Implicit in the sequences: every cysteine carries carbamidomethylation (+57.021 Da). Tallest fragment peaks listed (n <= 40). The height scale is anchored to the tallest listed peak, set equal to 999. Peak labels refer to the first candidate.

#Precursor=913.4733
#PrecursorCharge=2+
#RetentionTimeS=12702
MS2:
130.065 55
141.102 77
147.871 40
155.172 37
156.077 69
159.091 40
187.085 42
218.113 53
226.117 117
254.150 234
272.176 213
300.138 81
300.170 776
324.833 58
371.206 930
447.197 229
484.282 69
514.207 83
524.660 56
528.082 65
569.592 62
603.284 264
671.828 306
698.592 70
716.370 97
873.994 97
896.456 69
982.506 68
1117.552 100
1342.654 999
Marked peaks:
mz,ion
156.077,y1 +H
447.197,y4 +FSG
603.284,y6 +GV
716.370,y7 +L
1117.552,y10 +CQL
1342.654,y12 +PQ
671.828,y12^2
300.170,b2 +LW
371.206,b3 +A
272.176,a2
226.117,int(PQ)
514.207,int(PQCQ)
159.091,imm. W
Candidate sequences:
- LWALPQCQLLGVFSGH	99%
Modified residues: only the fixed ones
Calculated monoisotopic mass: 1824.9345 Da
Mass error: -1.3 ppm
Protein's organism: Homo sapiens
Measured neutral mass: 1824.932 Da
Order taken from the database: L1-W2, P5-Q6, C7-L9, G11-V12, F13-G15

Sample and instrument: Taxon: Homo sapiens. Tandem mass spectra were obtained by HCD.